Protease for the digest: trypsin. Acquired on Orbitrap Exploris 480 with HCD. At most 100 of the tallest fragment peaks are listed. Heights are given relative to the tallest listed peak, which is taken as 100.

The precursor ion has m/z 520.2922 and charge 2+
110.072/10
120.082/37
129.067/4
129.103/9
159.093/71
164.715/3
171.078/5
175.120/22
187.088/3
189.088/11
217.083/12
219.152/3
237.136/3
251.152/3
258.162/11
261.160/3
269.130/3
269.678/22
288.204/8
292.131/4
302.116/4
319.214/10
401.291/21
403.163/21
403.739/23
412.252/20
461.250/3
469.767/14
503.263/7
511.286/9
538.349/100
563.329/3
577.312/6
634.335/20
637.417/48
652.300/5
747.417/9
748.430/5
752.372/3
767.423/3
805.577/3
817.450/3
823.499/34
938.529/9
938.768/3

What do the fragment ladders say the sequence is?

The precursor is at m/z 520.2922, its charge is 2+, and its neutral mass is 1038.570 Da.

Starting from water plus a proton (19.018), the y series reads from the C-terminus:
y1 175.120: +156.102 = R
y2 288.204: +113.084 = L/I
y3 401.291: +113.087 = L/I
y4 538.349: +137.058 = H
y5 637.417: +99.068 = V
y6 823.499: +186.082 = W
y7 938.529: +115.030 = D
Mass difference, last y ion to MH+: 101.05 = T

b ions read from the N-terminal end; the starting point is a proton (1.007):
b2 217.083: +216.076 = a gap, perhaps C + L/I, or D + T, or E + S
b3 403.163: +186.080 = W
b(n) 752.372: +349.209 = an open gap
What remains between the final b ion and the whole peptide (MH+, less water)? 269.19 = a gap, perhaps L/I + R

Matched to TDWVHLLR, 1038.561 Da calc. Telling L from I takes more than these masses.

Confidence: near certain
Peak identities: 110.072 -> imm(H), 159.093 -> imm(W), 175.120 -> y1, 189.088 -> a2, 217.083 -> b2, 237.136 -> internal VH, 251.152 -> internal HL, 269.678 -> y4++, 288.204 -> y2, 302.116 -> internal DW, 319.214 -> y5++, 401.291 -> y3, 403.163 -> b3, 403.739 -> y6-NH3++, 412.252 -> y6++, 461.250 -> y7-NH3++, 469.767 -> y7++, 511.286 -> parent-H2O++, 538.349 -> y4, 637.417 -> y5, 752.372 -> b6, 823.499 -> y6, 938.529 -> y7